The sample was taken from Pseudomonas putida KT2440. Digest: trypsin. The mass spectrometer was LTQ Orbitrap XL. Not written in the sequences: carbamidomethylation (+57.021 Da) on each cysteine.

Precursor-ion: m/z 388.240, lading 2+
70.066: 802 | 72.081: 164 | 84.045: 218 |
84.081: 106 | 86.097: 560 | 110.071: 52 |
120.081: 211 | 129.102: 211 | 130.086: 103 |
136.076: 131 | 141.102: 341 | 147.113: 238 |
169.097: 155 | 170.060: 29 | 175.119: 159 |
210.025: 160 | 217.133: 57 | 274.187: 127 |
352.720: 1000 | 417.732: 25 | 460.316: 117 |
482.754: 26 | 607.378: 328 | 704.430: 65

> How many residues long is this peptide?
7 amino acid residues.

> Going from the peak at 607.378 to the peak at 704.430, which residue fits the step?
Gap: 97.052 | Match: proline (P) | Residue mass: 97.053

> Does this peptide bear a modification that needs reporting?
No, none.

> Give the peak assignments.
147.113 → y1+
460.316 → y4+
607.378 → y5+
704.430 → y6+
352.720 → y6++
169.097 → b2+
129.102 → y1-H2O+
130.086 → y1-NH3+
141.102 → a2+
70.066 → immonium P
72.081 → immonium V
84.081 → immonium K-NH3
86.097 → immonium L/I
120.081 → immonium F

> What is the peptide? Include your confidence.
APFTLVK (fairly high, 95%)

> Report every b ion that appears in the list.
b2.

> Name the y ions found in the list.
y1, y4, y5 and y6.

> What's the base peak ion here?
Identity of m/z 352.720: y6++ - the last 6 residues (PFTLVK), charge 2+.

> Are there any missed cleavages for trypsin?
No.